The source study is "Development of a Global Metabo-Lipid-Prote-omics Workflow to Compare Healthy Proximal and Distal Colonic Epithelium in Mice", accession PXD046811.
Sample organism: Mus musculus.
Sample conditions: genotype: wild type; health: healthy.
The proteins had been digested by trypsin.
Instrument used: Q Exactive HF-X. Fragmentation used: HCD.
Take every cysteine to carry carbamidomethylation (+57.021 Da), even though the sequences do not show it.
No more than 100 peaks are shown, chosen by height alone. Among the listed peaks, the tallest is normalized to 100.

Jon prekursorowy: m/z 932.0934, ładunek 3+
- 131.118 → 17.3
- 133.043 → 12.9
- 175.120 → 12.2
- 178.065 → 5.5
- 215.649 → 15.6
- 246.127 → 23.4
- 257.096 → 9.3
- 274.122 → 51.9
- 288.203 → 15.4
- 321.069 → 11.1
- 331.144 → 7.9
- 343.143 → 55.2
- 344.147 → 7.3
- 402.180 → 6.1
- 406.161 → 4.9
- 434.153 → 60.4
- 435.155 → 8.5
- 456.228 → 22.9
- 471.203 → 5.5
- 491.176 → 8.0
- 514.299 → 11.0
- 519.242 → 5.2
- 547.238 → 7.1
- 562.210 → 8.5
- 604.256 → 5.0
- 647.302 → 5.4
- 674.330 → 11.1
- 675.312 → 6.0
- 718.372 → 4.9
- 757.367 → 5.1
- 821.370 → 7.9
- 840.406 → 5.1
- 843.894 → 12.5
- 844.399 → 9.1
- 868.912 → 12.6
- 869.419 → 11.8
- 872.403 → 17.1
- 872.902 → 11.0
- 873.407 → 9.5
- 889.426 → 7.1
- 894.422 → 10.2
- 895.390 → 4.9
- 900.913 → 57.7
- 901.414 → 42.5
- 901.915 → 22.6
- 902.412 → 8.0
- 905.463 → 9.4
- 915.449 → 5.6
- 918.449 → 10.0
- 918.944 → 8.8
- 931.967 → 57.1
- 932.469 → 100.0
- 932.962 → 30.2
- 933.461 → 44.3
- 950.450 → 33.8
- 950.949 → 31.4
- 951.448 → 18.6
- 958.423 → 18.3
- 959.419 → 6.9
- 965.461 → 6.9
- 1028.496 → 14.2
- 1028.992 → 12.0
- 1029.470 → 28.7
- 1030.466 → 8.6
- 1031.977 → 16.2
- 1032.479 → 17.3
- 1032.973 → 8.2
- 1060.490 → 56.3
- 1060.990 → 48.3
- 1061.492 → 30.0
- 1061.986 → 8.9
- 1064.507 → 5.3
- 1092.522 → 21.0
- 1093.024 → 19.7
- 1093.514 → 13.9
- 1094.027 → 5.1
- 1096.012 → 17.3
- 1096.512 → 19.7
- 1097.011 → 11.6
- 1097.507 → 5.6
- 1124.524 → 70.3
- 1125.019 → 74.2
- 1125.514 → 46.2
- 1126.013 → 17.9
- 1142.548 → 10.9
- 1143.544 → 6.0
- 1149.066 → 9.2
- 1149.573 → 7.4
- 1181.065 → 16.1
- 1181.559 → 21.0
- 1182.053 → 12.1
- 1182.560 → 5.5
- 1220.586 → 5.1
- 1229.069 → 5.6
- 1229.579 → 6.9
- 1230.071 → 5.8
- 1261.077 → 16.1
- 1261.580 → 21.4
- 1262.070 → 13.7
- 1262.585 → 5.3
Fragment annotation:
133.04  Imm-C(cam)
175.12  y(1)
246.13  a(2)
274.12  b(2)
288.20  y(2)
321.07  CC internal
331.14  CIG internal
402.18  y(6)-H2O++
406.16  a(3)
434.15  b(3)
435.16  b(3) isotope
471.20  y(7)-NH3++
491.18  CCIG internal
514.30  y(4)
519.24  a(4)
547.24  b(4)
604.26  b(5)
674.33  y(5)
757.37  y(6)-CH4SO
821.37  y(6)
840.41  y(15)-CH4SO++
843.89  y(14)++
844.40  y(14)++ isotope
868.91  y(16)-CH4SO++
869.42  y(16)-CH4SO++ isotope
872.40  y(15)++
872.90  y(15)++ isotope
873.41  y(15)++ 2nd isotope
894.42  y(7)-CH4SO
895.39  b(8)
900.91  y(16)++
901.41  y(16)++ isotope
901.92  y(16)++ 2nd isotope
902.41  y(16)++ 3rd isotope
918.45  y(17)-CH4SO++
918.94  y(17)-CH4SO++ isotope
950.45  y(17)++
950.95  y(17)++ isotope
951.45  y(17)++ 2nd isotope
958.42  y(7)
959.42  y(7) isotope
965.46  y(8)-CH4SO
1028.50  y(19)-CH4SO++
1028.99  y(19)-CH4SO++ isotope
1029.47  y(8)
1030.47  y(8) isotope
1031.98  y(18)++
1032.48  y(18)++ isotope
1032.97  y(18)++ 2nd isotope
1060.49  y(19)++
1060.99  y(19)++ isotope
1061.49  y(19)++ 2nd isotope
1061.99  y(19)++ 3rd isotope
1092.52  y(21)-CH4SO++
1093.02  y(21)-CH4SO++ isotope
1096.01  y(20)++
1096.51  y(20)++ isotope
1097.01  y(20)++ 2nd isotope
1097.51  y(20)++ 3rd isotope
1124.52  y(21)++
1125.02  y(21)++ isotope
1125.51  y(21)++ 2nd isotope
1126.01  y(21)++ 3rd isotope
1142.55  y(9)
1143.54  y(9) isotope
1149.07  y(22)-CH4SO++
1149.57  y(22)-CH4SO++ isotope
1181.07  y(22)++
1181.56  y(22)++ isotope
1182.05  y(22)++ 2nd isotope
1182.56  y(22)++ 3rd isotope
1261.08  y(23)++
1261.58  y(23)++ isotope
Interpretation: ICCIGAGYVGGPTCSVIAHM[Oxidation]CPEIR
Posterior probability: 0.99
Molecular formula: C116H188N34O36S5
Precursor mass error: +2.0 ppm
Intensity explained: 74%
Bond coverage: 18 of 24
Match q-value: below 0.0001
Measured neutral mass: 2793.258 Da